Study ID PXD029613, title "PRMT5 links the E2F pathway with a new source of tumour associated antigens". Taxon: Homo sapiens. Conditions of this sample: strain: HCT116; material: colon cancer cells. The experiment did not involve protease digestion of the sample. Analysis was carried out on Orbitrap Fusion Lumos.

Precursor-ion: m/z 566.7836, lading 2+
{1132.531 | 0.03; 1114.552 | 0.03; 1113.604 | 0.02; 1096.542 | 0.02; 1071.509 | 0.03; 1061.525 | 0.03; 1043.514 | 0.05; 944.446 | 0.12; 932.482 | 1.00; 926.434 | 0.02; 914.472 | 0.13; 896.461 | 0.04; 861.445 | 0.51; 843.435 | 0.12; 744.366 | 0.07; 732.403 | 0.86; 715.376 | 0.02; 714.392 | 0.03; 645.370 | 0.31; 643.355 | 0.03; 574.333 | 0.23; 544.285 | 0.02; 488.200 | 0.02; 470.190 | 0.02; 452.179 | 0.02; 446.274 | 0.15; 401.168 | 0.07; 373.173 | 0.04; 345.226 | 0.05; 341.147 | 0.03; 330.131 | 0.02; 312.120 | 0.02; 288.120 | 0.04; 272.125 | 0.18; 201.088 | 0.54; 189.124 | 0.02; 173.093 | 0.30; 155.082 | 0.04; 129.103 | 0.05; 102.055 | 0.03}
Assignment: AEAESAQTRVA
P(correct): 99%
Molecular formula: C45H77N15O19 | Share of listed intensity explained: 92% | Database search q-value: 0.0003 | Neutral mass: 1131.553 Da
Annotated peaks: 102.055 (immonium E), 173.093 (a2), 189.124 (y2), 201.088 (b2), 272.125 (b3), 288.120 (int AES), 312.120 (int EAE-H2O), 330.131 (int EAE), 345.226 (y3), 373.173 (a4), 401.168 (b4), 446.274 (y4), 470.190 (b5-H2O), 488.200 (b5), 574.333 (y5), 645.370 (y6), 714.392 (y7-H2O), 715.376 (y7-NH3), 732.403 (y7), 843.435 (y8-H2O), 861.445 (y8), 914.472 (y9-H2O), 926.434 (b9-H2O), 932.482 (y9), 944.446 (b9), 1043.514 (b10), 1061.525 (y10)